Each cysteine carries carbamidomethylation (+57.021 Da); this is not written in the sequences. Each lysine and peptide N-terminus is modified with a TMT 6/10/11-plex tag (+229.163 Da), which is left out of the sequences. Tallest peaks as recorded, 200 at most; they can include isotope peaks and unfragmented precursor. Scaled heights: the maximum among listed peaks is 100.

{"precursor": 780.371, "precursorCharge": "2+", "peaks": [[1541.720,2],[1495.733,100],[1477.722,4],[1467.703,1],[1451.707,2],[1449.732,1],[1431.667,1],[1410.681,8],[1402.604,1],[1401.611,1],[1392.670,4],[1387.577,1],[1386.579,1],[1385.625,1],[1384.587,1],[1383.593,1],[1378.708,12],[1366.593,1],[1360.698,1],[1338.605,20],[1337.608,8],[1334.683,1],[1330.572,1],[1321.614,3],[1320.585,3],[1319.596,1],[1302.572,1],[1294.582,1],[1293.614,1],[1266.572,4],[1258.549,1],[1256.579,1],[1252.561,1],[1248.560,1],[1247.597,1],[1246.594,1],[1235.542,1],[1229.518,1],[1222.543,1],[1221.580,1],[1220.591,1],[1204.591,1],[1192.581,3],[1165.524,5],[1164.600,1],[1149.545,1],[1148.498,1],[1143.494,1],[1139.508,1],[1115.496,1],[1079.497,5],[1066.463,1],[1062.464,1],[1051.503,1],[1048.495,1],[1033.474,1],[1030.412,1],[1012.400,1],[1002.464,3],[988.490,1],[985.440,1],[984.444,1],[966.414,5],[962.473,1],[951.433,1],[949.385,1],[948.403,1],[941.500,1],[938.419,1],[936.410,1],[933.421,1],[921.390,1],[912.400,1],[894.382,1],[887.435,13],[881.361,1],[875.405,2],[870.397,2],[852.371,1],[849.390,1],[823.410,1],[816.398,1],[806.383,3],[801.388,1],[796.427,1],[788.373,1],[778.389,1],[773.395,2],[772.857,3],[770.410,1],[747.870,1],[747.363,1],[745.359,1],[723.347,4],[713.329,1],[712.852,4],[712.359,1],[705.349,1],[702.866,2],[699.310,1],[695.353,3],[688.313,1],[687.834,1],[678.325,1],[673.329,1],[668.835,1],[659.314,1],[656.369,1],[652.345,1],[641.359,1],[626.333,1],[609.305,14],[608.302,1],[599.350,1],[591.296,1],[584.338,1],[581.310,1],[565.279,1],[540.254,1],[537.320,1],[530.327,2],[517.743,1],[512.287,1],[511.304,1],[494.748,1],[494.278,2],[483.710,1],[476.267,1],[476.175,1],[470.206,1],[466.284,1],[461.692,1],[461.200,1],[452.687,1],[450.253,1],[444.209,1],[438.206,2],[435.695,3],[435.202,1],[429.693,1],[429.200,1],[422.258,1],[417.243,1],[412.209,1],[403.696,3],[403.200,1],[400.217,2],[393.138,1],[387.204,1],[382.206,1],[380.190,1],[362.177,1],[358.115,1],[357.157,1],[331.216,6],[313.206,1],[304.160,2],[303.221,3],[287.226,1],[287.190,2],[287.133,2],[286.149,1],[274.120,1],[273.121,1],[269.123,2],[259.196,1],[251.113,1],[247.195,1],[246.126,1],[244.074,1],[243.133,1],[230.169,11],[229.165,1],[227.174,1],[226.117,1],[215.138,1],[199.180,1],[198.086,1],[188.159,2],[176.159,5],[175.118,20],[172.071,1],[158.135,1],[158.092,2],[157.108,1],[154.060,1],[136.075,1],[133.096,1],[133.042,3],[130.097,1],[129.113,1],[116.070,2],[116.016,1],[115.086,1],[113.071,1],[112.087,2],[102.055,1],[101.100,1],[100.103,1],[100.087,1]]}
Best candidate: TYDNM(+15.99)CLLER (99%)
PTMs: oxidation on M5; Calculated mass: 1558.7323 Da; Bond coverage: 8 of 9; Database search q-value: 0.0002; Precursor neutral mass: 1558.727 Da; Residues whose order the peaks leave open: M5-C6
Fragment matches: [(175.12, "y1"), (609.31, "b3"), (887.44, "y7-CH4SO"), (230.17, "cleaved tag"), (331.22, "b1"), (1079.50, "b7-CH4SO"), (1165.52, "y9-CH4SO"), (966.41, "b6-CH4SO"), (723.35, "b4"), (806.38, "b5-CH4SO"), (303.22, "a1"), (133.04, "immonium C(cam)"), (695.35, "a4"), (1321.61, "b9-CH4SO"), (1192.58, "b8-CH4SO"), (1002.46, "y8-CH4SO"), (494.28, "b2"), (287.13, "y2-NH3"), (530.33, "y4"), (158.09, "y1-NH3"), (112.09, "immonium R-NH3"), (400.22, "y3-NH3"), (304.16, "y2"), (773.40, "y6-CH4SO"), (466.28, "a2"), (417.24, "y3"), (1030.41, "b6"), (951.43, "y7"), (673.33, "y5-NH3"), (1143.49, "b7"), (157.11, "y1-H2O"), (581.31, "a3"), (136.08, "immonium Y"), (102.06, "immonium E"), (1115.50, "a7"), (852.37, "b5-H2O"), (1385.63, "b9"), (1256.58, "b8"), (1229.52, "y9"), (476.27, "b2-H2O"), (129.11, "immonium R"), (933.42, "y7-H2O"), (1066.46, "y8"), (591.30, "b3-H2O"), (1012.40, "b6-H2O"), (286.15, "y2-H2O")]

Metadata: Sampled organism(s): Nematostella vectensis. Sample details: material: decellularized mesoglea (extracellular matrix). Proteolysis was carried out with trypsin. Spectrometer: Q Exactive.